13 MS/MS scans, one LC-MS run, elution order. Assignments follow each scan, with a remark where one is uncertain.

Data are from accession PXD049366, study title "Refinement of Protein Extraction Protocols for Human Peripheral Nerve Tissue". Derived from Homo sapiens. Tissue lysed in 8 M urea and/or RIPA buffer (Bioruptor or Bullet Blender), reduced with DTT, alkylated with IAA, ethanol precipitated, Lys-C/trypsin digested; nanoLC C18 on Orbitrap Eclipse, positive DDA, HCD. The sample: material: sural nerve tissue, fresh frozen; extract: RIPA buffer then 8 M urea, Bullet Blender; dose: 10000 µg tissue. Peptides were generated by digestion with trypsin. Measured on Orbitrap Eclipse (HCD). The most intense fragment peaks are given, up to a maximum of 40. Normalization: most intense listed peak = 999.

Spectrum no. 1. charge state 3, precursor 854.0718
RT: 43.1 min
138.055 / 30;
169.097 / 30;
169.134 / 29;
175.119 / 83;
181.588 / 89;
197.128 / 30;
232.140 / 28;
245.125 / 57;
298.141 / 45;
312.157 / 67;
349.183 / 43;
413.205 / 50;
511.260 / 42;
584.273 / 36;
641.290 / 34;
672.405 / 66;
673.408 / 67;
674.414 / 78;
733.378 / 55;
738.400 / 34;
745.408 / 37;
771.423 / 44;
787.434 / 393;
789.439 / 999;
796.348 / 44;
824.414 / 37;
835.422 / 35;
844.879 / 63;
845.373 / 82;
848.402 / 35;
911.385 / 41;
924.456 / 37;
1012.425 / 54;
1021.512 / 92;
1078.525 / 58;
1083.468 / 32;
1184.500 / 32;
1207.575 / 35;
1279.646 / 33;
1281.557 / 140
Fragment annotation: 175.119 y1, 349.183 y3, 796.348 y8, 911.385 y9, 1012.425 y10, 1083.468 y11, 1184.500 y12, 1281.557 y13, 641.290 y13²⁺, 169.097 b2, 298.141 b3, 824.414 b8, 1279.646 b13, 245.125 y2-NH3, 848.402 precursor-NH3³⁺
Interpretation: PAEKPAETPVATSPTATDSTSGDSSR (90%)
Backbone bonds with an ion: 11 of 25
Protein's organism: Homo sapiens

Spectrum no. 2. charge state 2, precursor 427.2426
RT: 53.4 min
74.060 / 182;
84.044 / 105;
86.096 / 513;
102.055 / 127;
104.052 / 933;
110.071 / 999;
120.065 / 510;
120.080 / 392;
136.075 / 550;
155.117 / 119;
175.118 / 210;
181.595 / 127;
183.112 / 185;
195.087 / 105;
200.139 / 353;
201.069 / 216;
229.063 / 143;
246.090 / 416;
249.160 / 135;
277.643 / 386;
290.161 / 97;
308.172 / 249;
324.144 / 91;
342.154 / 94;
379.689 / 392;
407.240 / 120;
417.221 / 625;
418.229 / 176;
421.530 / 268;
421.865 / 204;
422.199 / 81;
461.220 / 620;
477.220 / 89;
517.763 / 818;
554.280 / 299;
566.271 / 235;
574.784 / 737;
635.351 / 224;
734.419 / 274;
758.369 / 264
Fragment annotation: 120.065 y1, 308.172 b3, 407.240 b4, 635.351 b6, 734.419 b7, 102.055 y1-H2O, 290.161 b3-H2O, 74.060 imm. T, 84.044 imm. E-H2O, 86.096 imm. L/I, 110.071 imm. H
Interpretation: GLHVVEVT (95%)
Backbone bonds with an ion: 4 of 7
Protein's organism: Homo sapiens

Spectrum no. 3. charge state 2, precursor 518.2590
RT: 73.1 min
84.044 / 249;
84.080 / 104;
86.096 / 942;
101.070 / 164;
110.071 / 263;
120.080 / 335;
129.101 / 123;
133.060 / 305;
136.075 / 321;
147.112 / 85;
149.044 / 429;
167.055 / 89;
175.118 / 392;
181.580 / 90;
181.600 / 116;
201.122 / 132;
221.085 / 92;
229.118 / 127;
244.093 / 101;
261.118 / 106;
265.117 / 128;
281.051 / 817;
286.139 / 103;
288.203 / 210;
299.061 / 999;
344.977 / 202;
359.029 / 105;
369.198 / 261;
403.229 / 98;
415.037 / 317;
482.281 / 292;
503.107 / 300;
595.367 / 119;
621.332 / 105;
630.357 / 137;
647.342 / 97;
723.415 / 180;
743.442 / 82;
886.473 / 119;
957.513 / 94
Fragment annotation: 133.060 y1, 261.118 y2, 229.118 b2, 286.139 b3, 647.342 b6, 244.093 y2-NH3, 201.122 a2, 84.044 imm. E-H2O, 86.096 imm. L/I, 101.070 imm. Q, 120.080 imm. F
Interpretation: VEGLTFQQN (75%); alternatively another sequence or form (25%)

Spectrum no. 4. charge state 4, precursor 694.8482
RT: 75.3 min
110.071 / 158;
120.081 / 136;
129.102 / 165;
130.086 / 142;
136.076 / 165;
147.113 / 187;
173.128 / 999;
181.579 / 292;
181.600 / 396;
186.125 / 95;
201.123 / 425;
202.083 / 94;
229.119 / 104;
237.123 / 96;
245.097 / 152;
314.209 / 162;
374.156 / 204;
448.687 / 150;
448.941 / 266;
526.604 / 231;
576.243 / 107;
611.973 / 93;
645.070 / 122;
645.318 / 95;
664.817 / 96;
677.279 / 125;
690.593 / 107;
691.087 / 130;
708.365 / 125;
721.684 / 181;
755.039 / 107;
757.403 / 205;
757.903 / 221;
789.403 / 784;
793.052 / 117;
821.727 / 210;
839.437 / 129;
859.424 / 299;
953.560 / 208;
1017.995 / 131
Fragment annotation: 147.113 y1, 953.560 y8, 789.403 y13²⁺, 526.604 y13³⁺, 721.684 y19³⁺, 821.727 y22³⁺, 859.424 y23³⁺, 201.123 b2, 314.209 b3, 129.102 y1-H2O, 130.086 y1-NH3, 757.403 y13-CH4SO²⁺, 173.128 a2, 690.593 precursor-NH3⁴⁺, 202.083 int SN, 229.119 int VE, 245.097 int PM[+15.9949], 110.071 imm. H, 757.903 y13-CH4SO²⁺ M+1
Interpretation: SLLSNVEGDNAVPM[+15.9949]QHN[+0.9840]NRPTQPLK (60%); alternatively SLLSNVEGDNAVPM[+15.9949]Q[+0.9840]HNNRPTQPLK (10%); alternatively SLLSNVEGDNAVPM[+15.9949]QHNN[+0.9840]RPTQPLK (5%); alternatively another sequence or form (25%)

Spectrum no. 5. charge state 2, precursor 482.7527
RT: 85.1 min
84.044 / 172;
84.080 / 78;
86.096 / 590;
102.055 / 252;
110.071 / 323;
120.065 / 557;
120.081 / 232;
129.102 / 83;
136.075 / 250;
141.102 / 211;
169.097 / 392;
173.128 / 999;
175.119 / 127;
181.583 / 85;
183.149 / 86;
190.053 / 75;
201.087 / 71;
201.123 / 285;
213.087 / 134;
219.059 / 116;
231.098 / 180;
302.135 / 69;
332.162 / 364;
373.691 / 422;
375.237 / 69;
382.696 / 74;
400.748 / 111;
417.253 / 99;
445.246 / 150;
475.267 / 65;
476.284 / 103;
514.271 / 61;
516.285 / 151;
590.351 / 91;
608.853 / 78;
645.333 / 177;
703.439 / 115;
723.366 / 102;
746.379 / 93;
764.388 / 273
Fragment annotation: 120.065 y1, 764.388 y7, 201.123 b2, 102.055 y1-H2O, 231.098 y2-H2O, 302.135 y3-H2O, 746.379 y7-H2O, 514.271 b5-H2O, 173.128 a2, 141.102 int PA-CO, 169.097 int PA, 201.087 int AE, 332.162 int PAY, 445.246 int IPAY, 516.285 int PAYLA, 84.044 imm. E-H2O, 86.096 imm. L/I, 136.075 imm. Y
Interpretation: SIPAYLAET (35%); alternatively another sequence or form (65%)

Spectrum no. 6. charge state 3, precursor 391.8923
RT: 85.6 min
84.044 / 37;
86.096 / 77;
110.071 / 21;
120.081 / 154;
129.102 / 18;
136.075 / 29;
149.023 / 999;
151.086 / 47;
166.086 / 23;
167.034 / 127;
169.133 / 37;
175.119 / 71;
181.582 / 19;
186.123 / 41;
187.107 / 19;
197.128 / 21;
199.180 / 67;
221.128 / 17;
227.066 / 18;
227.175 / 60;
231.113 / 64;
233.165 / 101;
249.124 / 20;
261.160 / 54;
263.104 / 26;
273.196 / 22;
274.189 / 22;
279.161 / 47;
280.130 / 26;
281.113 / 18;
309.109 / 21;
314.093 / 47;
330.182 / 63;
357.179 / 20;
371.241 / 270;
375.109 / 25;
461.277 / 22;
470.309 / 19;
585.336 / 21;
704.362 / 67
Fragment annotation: 175.119 y1, 274.189 y2, 371.241 y3, 186.123 y3²⁺, 470.309 y4, 585.336 y5, 249.124 b2, 461.277 b4, 704.362 b6, 231.113 b2-H2O, 330.182 b3-H2O, 221.128 a2, 357.179 int LQD, 84.044 imm. Q-NH3, 86.096 imm. L/I, 120.081 imm. F
Interpretation: FTVLQDVPVR (99%)
Backbone bonds with an ion: 7 of 9
Protein's organism: Homo sapiens

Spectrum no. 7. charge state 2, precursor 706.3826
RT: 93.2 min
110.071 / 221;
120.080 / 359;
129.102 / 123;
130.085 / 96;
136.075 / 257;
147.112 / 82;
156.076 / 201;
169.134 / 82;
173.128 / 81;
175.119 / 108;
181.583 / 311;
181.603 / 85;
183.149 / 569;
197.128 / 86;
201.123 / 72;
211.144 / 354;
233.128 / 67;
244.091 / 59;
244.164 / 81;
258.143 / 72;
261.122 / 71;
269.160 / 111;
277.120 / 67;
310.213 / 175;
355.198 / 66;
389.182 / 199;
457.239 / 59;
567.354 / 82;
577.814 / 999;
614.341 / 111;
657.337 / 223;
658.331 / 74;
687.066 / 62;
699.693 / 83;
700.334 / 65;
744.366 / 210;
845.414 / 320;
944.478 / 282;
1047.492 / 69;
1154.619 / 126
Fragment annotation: 156.076 y1, 269.160 y2, 657.337 y5, 744.366 y6, 845.414 y7, 944.478 y8, 1154.619 y10, 577.814 y10²⁺, 258.143 b3, 355.198 b4, 567.354 b6, 173.128 int VT-CO, 183.149 int IP-CO, 201.123 int VT, 211.144 int IP, 233.128 int PY-CO, 261.122 int PY, 310.213 int PIV, 389.182 int PYQ, 110.071 imm. H, 136.075 imm. Y
Interpretation: SGIPIVTSPYQIH (99%)
Backbone bonds with an ion: 8 of 12
Protein's organism: Homo sapiens

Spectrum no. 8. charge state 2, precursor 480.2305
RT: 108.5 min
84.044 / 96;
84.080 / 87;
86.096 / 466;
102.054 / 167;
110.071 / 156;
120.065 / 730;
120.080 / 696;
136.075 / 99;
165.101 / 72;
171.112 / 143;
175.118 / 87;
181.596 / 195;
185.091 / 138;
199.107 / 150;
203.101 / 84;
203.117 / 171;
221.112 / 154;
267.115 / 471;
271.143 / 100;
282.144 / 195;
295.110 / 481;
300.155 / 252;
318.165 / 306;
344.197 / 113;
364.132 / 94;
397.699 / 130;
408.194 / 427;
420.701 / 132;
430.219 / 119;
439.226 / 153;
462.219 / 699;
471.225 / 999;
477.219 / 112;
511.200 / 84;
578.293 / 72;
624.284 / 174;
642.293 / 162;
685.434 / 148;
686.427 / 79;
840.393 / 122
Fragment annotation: 120.065 y1, 221.112 y2, 318.165 y3, 295.110 b2, 408.194 b3, 642.293 b5, 840.393 b7, 102.054 y1-H2O, 203.101 y2-H2O, 300.155 y3-H2O, 344.197 b3-CH4SO, 477.219 b4-H2O, 578.293 b5-CH4SO, 624.284 b5-H2O, 267.115 a2, 471.225 precursor-H2O²⁺, 171.112 int PT-CO, 199.107 int PT, 86.096 imm. L/I, 120.080 imm. F
Interpretation: M[+15.9949]FLSFPTT (99%)
Backbone bonds with an ion: 5 of 7

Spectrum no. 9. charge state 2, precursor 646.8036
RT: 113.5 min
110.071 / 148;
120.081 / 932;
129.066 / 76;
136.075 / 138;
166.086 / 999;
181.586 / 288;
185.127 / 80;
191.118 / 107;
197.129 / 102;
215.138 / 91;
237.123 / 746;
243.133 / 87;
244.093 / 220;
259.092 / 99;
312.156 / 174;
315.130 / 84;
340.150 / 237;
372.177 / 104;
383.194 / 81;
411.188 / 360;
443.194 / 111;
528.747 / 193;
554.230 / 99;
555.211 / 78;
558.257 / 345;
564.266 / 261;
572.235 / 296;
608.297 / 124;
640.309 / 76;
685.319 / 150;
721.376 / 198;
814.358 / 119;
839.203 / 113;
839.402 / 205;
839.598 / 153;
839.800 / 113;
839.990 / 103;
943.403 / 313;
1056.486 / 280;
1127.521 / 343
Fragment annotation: 166.086 y1, 237.123 y2, 608.297 y5, 721.376 y6, 129.066 b2, 244.093 b3, 443.194 b5, 572.235 b6, 685.319 b7, 814.358 b8, 943.403 b9, 1056.486 b10, 1127.521 b11, 554.230 b6-H2O, 555.211 b6-NH3, 185.127 int IA, 215.138 int EL-CO, 243.133 int EL, 259.092 int EE, 315.130 int ADQ, 372.177 int ELE, 120.081 imm. F
Interpretation: GADQAELEEIAF (98%)
Backbone bonds with an ion: 9 of 11
Protein's organism: Homo sapiens

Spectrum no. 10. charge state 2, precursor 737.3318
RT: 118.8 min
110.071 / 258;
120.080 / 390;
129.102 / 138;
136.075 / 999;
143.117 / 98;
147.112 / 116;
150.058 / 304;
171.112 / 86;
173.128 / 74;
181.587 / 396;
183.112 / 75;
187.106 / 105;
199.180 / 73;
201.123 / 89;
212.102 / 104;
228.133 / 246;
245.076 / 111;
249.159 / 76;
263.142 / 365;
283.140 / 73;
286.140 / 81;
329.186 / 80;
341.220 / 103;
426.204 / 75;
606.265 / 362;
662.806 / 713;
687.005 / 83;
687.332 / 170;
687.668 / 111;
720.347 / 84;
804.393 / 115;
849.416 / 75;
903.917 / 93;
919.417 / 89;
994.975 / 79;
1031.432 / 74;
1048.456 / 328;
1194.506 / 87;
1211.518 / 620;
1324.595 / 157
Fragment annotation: 150.058 y1, 263.142 y2, 426.204 y3, 228.133 b2, 341.220 b3, 804.393 b7, 919.417 b8, 1048.456 b9, 1211.518 b10, 1324.595 b11, 1031.432 b9-NH3, 1194.506 b10-NH3, 173.128 int LS-CO, 183.112 int LS-H2O, 201.123 int LS, 245.076 int DE, 120.080 imm. F, 136.075 imm. Y
Interpretation: VQLSNDFDEYIM (99%)
Backbone bonds with an ion: 7 of 11
Protein's organism: Homo sapiens

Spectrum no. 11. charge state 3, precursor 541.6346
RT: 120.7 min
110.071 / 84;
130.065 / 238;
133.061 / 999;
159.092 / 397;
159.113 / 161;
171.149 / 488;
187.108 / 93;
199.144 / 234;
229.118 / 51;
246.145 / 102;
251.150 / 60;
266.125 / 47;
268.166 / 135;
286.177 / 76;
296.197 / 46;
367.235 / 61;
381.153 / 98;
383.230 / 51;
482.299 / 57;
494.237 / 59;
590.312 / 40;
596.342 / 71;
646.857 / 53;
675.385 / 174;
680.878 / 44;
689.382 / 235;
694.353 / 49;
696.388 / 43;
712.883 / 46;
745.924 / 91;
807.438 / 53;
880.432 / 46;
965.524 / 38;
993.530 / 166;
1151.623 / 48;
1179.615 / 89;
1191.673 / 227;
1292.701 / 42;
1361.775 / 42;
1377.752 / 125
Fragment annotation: 133.061 y1, 246.145 y2, 712.883 y12²⁺, 199.144 b2, 286.177 b3, 1191.673 b11, 596.342 b11²⁺, 1377.752 b12, 689.382 b12²⁺, 745.924 b13²⁺, 229.118 y2-NH3, 268.166 b3-H2O, 367.235 b4-H2O, 171.149 a2, 159.113 int VS-CO, 187.108 int VS, 251.150 int LH, 266.125 int HQ, 381.153 int HQD, 494.237 int LHQD, 110.071 imm. H, 159.092 imm. W
Interpretation: VVSVLTVLHQDWLN (85%); alternatively another sequence or form (15%)
Backbone bonds with an ion: 5 of 13

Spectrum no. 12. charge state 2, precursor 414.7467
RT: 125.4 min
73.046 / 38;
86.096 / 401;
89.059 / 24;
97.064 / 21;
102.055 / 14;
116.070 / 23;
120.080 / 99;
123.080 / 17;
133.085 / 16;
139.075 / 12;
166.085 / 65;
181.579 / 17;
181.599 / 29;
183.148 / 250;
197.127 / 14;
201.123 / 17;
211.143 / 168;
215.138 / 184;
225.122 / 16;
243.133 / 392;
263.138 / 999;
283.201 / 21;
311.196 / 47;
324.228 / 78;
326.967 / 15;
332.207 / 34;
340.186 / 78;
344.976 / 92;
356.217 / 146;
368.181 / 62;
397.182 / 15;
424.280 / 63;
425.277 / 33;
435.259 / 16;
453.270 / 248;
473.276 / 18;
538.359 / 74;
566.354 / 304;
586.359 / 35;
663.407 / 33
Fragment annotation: 166.085 y1, 263.138 y2, 473.276 y4, 586.359 y5, 243.133 b2, 356.217 b3, 453.270 b4, 566.354 b5, 663.407 b6, 225.122 b2-H2O, 435.259 b4-H2O, 215.138 a2, 425.277 a4, 538.359 a5, 183.148 int IP-CO, 211.143 int IP, 324.228 int IPL, 340.186 int EIP, 86.096 imm. L/I, 102.055 imm. E, 120.080 imm. F
Interpretation: IEIPLPF (95%)
Backbone bonds with an ion: 5 of 6
Protein's organism: Homo sapiens

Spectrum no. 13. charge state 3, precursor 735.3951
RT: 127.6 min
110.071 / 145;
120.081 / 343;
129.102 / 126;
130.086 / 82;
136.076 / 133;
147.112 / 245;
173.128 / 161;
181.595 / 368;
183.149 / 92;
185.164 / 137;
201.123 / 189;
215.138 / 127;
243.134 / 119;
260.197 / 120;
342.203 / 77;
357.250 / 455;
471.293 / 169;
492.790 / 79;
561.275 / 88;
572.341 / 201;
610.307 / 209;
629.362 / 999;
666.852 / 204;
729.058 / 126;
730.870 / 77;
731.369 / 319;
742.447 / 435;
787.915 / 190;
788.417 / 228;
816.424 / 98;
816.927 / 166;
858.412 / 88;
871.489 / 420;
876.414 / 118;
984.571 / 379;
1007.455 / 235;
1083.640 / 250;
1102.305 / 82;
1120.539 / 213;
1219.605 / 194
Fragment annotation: no assignments
Interpretation: unknown